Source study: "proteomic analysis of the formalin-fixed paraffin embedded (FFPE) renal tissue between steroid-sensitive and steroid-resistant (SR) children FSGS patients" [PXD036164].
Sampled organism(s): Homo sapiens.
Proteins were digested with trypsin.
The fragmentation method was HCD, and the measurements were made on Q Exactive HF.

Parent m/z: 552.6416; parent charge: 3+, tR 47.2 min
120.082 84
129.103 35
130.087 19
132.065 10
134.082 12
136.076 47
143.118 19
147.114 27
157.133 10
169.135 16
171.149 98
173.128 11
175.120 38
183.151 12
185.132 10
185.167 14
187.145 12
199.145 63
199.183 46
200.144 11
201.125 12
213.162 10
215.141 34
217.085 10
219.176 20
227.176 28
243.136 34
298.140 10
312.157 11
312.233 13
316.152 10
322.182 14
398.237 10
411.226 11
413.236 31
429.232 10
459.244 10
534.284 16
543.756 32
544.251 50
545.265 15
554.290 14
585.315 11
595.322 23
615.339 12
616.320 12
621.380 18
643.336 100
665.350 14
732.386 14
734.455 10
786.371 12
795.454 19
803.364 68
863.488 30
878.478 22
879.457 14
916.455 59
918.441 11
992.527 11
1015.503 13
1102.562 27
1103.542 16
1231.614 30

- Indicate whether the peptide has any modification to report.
  Yes. Present: carbamidomethylation on C9.

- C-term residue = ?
  Arginine, R.

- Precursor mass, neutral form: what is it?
  By the relation M = (m/z − 1.00728) × 3, M is 1654.903 Da.

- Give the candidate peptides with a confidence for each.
  VVIIESVLC[+57.0215]PSHFR (confidence 0.99)

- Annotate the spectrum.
  y1 at 175.120, y2 at 322.182, y3 at 459.244, y5 at 643.336, y6 at 803.364, y7 at 916.455, y8 at 1015.503, y9 at 1102.562, b2 at 199.145, b3 at 312.233, b13-H2O²⁺ at 732.386, a2 at 171.149, int ESV-H2O at 298.140, int ESV at 316.152, immonium F at 120.082